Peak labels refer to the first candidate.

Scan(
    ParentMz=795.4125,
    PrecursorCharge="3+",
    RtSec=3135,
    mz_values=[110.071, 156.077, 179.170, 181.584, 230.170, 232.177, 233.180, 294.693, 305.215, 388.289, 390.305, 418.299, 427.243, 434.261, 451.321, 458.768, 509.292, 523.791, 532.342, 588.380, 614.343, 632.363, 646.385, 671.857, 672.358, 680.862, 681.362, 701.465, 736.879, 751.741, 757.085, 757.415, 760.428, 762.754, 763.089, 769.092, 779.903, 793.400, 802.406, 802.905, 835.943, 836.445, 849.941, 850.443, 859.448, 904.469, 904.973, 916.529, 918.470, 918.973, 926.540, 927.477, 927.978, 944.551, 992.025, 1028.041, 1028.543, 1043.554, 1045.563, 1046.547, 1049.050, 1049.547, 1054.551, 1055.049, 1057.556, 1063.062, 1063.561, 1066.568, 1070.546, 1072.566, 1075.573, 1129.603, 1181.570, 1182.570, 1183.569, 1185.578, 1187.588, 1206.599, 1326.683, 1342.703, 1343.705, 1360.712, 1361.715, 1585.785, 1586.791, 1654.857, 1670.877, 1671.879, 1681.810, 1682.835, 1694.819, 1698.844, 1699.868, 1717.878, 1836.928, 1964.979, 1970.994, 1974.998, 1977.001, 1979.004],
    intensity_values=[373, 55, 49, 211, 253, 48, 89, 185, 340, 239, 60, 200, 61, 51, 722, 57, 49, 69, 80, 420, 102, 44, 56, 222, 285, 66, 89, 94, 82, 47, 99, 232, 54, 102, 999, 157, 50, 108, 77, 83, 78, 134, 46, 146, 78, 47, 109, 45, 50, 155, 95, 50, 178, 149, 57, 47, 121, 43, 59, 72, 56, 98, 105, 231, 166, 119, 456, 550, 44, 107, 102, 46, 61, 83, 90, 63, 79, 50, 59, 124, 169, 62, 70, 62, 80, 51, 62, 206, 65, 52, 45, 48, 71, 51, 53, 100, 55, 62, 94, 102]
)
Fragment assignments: y1 451.32, y2 588.38, y2++ 294.69, y3 701.47, y5 944.55, b1 418.30, b2 532.34, b3 646.39, b4 760.43, b5 916.53, b5++ 458.77, b6 1045.56, y5-H2O 926.54, b6-NH3 1028.54, b8-H3PO4++ 614.34, b9-H3PO4 1342.70, b9-H3PO4++ 671.86, b11-H3PO4 1585.79, b11-H3PO4++ 793.40, b12-H3PO4++ 849.94, b13-H3PO4++ 918.47, a1 390.31, precursor-H3PO4+++ 762.75, immonium H 110.07, tag ion 305.22, b9-H3PO4++ 13C 672.36, b9-H3PO4 13C 1343.71, b11-H3PO4 13C 1586.79
Match: [TMTpro]-LNNNRELS[Phospho]DENLHK[TMTpro] [99%]
Matched intensity: 35%
Backbone bonds with an ion: 10 of 13
Source protein: Autophagy-related protein 23, putative (PF3D7_1126700, Q8II97)
Position in protein: 763-776

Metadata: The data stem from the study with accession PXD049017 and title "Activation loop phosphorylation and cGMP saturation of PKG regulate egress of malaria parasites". Source organism: Plasmodium falciparum 3D7. Cleavage enzyme: trypsin. Instrument: Orbitrap Eclipse; fragmentation: HCD.